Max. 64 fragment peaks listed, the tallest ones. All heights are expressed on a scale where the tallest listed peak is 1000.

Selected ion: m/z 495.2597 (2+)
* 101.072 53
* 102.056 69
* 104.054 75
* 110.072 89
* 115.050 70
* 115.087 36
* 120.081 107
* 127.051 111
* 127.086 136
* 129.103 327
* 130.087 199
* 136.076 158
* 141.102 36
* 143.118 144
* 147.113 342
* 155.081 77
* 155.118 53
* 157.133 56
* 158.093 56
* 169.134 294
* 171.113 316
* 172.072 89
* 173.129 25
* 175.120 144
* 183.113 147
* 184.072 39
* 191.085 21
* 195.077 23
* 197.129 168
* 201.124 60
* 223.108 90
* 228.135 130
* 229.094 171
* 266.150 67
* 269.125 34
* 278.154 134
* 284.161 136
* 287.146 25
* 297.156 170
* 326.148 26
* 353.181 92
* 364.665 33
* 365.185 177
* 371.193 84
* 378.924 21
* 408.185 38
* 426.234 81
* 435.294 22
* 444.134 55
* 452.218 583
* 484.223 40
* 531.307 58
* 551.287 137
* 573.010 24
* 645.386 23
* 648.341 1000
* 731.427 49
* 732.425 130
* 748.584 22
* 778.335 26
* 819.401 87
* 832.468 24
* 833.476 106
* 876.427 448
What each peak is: y_1 +K (147.113), y_2 +M (278.154), y_3 +S (365.185), y_4 +S (452.218), y_5 +V (551.287), y_6 +P (648.341), y_8 +GN (819.401), y_9 +G (876.427), b_2 +LG (171.113), b_3 +G (228.135), y_1-H2O (129.103), y_1-NH3 (130.087), a_2 (143.118), internal GG (115.050), internal PV-CO (169.134), internal GN (172.072), internal PV (197.129), internal GGN (229.094), internal PVS-H2O (266.150), internal GNP (269.125), internal PVS (284.161), internal GGNP (326.148), internal PVSS (371.193), immonium M (104.054)
Best match: LGGNPVSSMK 0.99
Modifications: none
Error: +3.7 ppm
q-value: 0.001
Protein: Ferritin/DPS domain-containing protein (HMPREF9195_00594, A0AA87NTL7)
Location: 63-72
Specificity: one end was not made by the enzyme
Order not shown by the fragments: none

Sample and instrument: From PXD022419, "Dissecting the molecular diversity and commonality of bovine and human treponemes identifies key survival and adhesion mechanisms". Sample details: material: cell pellet. Protease used: trypsin. These spectra were measured on Q Exactive.